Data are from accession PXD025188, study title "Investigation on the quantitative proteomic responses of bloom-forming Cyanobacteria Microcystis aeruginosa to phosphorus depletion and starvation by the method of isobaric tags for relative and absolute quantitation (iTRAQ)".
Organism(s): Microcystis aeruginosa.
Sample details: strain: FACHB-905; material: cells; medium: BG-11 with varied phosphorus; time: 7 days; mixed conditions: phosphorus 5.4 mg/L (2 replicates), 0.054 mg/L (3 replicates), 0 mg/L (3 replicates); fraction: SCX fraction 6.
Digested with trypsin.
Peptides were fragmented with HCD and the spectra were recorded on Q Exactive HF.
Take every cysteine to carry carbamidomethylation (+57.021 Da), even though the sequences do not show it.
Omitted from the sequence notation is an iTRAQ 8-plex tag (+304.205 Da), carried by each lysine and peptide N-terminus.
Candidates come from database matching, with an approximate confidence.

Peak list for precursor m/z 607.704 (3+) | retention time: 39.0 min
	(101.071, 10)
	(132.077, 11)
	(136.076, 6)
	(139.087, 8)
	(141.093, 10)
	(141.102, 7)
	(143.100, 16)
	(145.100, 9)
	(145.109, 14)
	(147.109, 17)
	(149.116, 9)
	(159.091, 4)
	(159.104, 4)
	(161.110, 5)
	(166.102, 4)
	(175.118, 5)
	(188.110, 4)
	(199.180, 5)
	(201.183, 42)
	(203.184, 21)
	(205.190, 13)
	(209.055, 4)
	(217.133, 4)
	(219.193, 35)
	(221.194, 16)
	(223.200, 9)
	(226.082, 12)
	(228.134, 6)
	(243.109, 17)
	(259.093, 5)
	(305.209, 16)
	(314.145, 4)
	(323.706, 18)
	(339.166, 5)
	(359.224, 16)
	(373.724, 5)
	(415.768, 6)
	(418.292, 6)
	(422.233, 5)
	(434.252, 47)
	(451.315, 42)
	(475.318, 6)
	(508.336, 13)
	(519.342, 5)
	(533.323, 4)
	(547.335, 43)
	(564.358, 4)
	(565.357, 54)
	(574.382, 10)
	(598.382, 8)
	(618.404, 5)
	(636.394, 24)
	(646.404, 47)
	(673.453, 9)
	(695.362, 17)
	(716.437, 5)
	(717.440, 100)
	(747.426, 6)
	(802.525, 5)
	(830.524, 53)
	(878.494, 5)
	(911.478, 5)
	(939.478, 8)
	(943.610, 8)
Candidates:
  EIVALINQAGGK - 99%
Molecular formula: C67[13C]14H141N21[15N]2O23 | Calculated monoisotopic mass: 1820.0981 Da | Intensity explained: 54% | Bonds covered: 10 of 11 | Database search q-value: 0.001 | From protein: Acetylglutamate kinase (argB, B0JHB1) | Location: 112-123 | Species: Microcystis aeruginosa | Residues the ladder does not order: N7-Q8
Peak annotations: 451.32 y1 +K; 508.34 y2 +G; 565.36 y3 +G; 636.39 y4 +A; 878.49 y6 +NQ; 434.25 b1 +E; 547.34 b2 +I; 646.40 b3 +V; 717.44 b4 +A; 830.52 b5 +L; 943.61 b6 +I; 747.43 y5-NH3; 519.34 a2; 618.40 a3; 802.53 a5; 228.13 internal-IN; 243.11 internal-NQ; 314.15 internal-NQA; 101.07 imm Q; 305.21 whole tag